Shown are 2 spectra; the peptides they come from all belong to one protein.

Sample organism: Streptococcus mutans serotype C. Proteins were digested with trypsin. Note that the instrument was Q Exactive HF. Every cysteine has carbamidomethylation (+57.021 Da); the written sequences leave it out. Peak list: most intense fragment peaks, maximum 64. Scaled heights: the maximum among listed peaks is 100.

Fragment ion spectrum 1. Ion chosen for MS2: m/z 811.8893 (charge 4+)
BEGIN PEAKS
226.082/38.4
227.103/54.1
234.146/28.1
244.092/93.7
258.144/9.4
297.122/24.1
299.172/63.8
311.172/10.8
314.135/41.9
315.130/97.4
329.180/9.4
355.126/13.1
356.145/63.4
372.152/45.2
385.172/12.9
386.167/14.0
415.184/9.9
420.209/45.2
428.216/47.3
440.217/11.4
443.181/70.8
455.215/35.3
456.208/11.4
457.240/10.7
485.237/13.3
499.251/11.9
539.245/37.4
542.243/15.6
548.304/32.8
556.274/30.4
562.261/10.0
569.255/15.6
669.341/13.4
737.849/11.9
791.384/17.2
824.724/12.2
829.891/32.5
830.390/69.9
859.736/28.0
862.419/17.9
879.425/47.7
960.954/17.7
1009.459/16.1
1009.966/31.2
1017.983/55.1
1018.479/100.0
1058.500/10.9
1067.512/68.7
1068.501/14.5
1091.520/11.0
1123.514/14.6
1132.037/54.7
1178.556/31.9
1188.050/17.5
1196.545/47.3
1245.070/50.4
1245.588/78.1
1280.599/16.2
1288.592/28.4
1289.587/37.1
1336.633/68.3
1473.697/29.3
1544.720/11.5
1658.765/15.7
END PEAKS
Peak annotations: 234.146 -> y(2) +SK | 420.209 -> y(4) +GE | 548.304 -> y(5) +K | 791.384 -> y(7) +NE | 862.419 -> y(8) +A | 1091.520 -> y(10) +TQ | 1178.556 -> y(11) +S | 1336.633 -> y(13) +GT | 1473.697 -> y(14) +H | 1544.720 -> y(15) +A | 1658.765 -> y(16) +N | 829.891 -> y(16)++ | 879.425 -> y(17)++ +V | 960.954 -> y(18)++ +Y | 1017.983 -> y(19)++ +N | 1067.512 -> y(20)++ +V | 1132.037 -> y(21)++ +E | 1196.545 -> y(22)++ +E | 1245.070 -> y(23)++ +P | 830.390 -> y(23)+++ | 1288.592 -> y(24)++ +S | 1058.500 -> y(30)+++ | 299.172 -> b(3) +AIN | 428.216 -> b(4) +E | 499.251 -> b(5) +A | 556.274 -> b(6) +G | 1009.459 -> y(19)-NH3++ | 1123.514 -> y(21)-NH3++ | 1188.050 -> y(22)-NH3++ | 539.245 -> b(6)-NH3 | 1068.501 -> b(21)-H2O++ | 226.082 -> int(NE-H2O) | 227.103 -> int(PE) | 244.092 -> int(NE) | 258.144 -> int(EK) | 314.135 -> int(SPE) | 315.130 -> int(NEA) | 329.180 -> int(AGIS) | 356.145 -> int(PEE) | 372.152 -> int(NEAG) | 455.215 -> int(PEEV) | 569.255 -> int(PEEVN) | 1009.966 -> y(19)-NH3++ isotope | 1018.479 -> y(19)++ isotope
Top hit: AINEAGISPEEVNYVNAHGTSTQANEKGESK
How sure: 0.99

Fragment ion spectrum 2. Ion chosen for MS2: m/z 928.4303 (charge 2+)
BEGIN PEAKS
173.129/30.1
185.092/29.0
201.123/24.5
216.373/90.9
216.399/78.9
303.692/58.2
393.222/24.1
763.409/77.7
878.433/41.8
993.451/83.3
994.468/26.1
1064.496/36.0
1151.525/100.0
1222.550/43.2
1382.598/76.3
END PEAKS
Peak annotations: 393.222 -> y(3) +AFR | 763.409 -> y(7) | 878.433 -> y(8) +D | 993.451 -> y(9) +N(+0.98) | 1064.496 -> y(10) +A | 1151.525 -> y(11) +S | 1222.550 -> y(12) +A | 1382.598 -> y(13) +C | 201.123 -> b(2) +SI | 173.129 -> a(2)
Top hit: SITTACASAN(+0.98)DAIGEAFR
How sure: 0.99

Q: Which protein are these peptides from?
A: 3-oxoacyl-[acyl-carrier-protein] synthase 2 (fabF, A0AAX1K2D4).

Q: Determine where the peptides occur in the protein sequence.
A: SITTACASANDAIGEAFR (159-176), AINEAGISPEEVNYVNAHGTSTQANEKGESK (286-316).

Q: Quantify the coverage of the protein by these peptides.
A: 49 of the 410 residues, or 12%.